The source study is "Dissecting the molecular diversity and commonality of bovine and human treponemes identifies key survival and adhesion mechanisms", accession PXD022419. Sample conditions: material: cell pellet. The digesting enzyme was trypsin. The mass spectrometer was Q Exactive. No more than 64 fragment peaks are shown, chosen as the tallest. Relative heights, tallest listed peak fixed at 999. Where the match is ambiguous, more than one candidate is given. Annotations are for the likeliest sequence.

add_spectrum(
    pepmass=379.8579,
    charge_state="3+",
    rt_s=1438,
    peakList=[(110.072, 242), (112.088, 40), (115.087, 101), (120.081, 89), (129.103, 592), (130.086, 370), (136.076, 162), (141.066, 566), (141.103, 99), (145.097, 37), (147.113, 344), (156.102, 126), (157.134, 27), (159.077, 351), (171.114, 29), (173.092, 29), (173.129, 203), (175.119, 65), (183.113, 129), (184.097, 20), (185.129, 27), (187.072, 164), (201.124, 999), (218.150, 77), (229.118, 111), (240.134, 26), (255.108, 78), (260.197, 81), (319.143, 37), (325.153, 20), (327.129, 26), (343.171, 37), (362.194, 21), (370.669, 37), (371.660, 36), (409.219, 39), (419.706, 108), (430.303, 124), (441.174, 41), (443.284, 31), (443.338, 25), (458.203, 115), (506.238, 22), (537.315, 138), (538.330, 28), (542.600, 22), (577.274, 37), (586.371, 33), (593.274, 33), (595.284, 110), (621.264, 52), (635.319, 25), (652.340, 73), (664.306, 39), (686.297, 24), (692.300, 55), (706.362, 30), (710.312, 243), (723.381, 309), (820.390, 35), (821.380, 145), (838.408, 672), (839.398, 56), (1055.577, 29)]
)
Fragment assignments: y1 at 147.113; y2 at 218.150; y4 at 537.315; y5 at 652.340; y6 at 723.381; y6^2 at 362.194; y7 at 838.408; y7^2 at 419.706; b2 at 187.072; y1-H2O at 129.103; y1-NH3 at 130.086; y2-NH3 at 201.124; y5-NH3 at 635.319; y7-H2O at 820.390; y7-NH3 at 821.380; b7-NH3^2 at 370.669; a2 at 159.077; internal DI at 229.118; internal ADR at 343.171; internal DADR at 458.203; internal ADRY at 506.238; imm(R-NH3) at 112.088; imm(Y) at 136.076
Best match: ADIDADRYAK, 98%
Modified residues: none
Precursor mass error: +5.0 ppm
Share of listed intensity explained: 61%
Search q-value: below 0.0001